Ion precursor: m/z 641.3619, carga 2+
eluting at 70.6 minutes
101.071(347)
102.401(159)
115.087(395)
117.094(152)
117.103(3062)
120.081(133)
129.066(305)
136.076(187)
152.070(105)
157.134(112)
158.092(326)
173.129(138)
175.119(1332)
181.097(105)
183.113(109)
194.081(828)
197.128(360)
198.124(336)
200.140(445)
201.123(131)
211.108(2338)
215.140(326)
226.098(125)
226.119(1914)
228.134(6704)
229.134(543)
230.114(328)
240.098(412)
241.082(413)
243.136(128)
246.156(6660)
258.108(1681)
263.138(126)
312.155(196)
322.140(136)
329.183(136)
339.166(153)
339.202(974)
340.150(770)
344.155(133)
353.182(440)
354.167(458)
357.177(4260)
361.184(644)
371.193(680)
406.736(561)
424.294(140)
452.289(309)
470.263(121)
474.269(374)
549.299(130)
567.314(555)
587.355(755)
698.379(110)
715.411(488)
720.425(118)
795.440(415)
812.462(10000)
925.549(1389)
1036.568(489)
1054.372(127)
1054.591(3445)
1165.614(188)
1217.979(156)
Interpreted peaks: 812.46 -> y7, 228.13 -> b2, 246.16 -> y2, 357.18 -> b3, 1054.59 -> y9, 211.11 -> b2-NH3, 226.12 -> internal-PQ, 258.11 -> internal-QE, 925.55 -> y8, 175.12 -> y1, 339.20 -> internal-LPQ, 340.15 -> b3-NH3, 587.36 -> y5, 371.19 -> internal-QEL, 361.18 -> y3, 406.74 -> y7²⁺, 567.31 -> b5, 1036.57 -> b9, 715.41 -> y6, 200.14 -> a2, 353.18 -> internal-QEL-H2O, 795.44 -> y7-NH3, 240.10 -> internal-QE-H2O, 474.27 -> y4, 101.07 -> immonium Q, 198.12 -> internal-PQ-CO, 230.11 -> internal-QE-CO, 215.14 -> internal-EL-CO, 158.09 -> y1-NH3, 452.29 -> internal-LPQL, 1165.61 -> y10-NH3, 339.17 -> b3-H2O, 329.18 -> a3, 344.16 -> y3-NH3, 549.30 -> b5-H2O, 243.14 -> internal-EL, 470.26 -> b4, 698.38 -> y6-NH3
Interpretation: VQELPQLLDAR, 0.99
Modifications: none; Error: +0.3 ppm; Protein match: Neutral cholesterol ester hydrolase 1 (NCEH1, Q6PIU2); Protein positions: 313-323; Observed mass: 1280.709 Da

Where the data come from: The material is from Homo sapiens. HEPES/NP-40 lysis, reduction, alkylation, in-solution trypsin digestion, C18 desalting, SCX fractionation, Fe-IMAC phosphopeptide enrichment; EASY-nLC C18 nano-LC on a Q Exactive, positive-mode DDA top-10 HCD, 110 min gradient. Ions fragmented via HCD.